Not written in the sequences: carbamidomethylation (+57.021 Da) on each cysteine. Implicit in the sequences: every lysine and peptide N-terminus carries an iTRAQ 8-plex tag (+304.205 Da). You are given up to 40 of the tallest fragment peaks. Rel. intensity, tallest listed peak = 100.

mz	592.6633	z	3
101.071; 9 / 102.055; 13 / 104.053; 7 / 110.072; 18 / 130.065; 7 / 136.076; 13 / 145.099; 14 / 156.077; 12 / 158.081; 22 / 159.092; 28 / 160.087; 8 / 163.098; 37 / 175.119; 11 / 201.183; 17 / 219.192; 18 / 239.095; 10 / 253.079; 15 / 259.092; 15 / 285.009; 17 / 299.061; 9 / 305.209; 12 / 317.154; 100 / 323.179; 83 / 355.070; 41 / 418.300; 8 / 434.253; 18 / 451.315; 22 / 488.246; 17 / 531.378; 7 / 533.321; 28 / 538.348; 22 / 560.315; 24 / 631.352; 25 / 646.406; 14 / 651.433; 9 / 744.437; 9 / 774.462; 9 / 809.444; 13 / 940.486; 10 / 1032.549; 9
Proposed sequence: EVLQEEIAGLNTR
Estimated probability: 99%
Also possible: none found
Modifications: only the fixed ones | Formula: C69[13C]7H130N21[15N]O26 | Precursor error: -2.9 ppm | Intensity explained: 21% | Bonds covered: 8 of 12 | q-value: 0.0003 | Taxon: Penaeus vannamei | Order taken from the database: G9-T12
Fragment annotation: 175.12 y1, 560.32 y5, 631.35 y6, 744.44 y7, 434.25 b1, 533.32 b2, 646.41 b3, 774.46 b4, 1032.55 b6, 101.07 imm Q, 102.06 imm E

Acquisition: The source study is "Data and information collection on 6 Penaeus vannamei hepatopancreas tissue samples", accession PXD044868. In terms of species, the sample is from Penaeus vannamei. Sample details: material: hepatopancreas; treatment: white spot syndrome virus infection; time: 12 h post infection. The enzyme used for digestion was trypsin. The instrument was Q Exactive HF.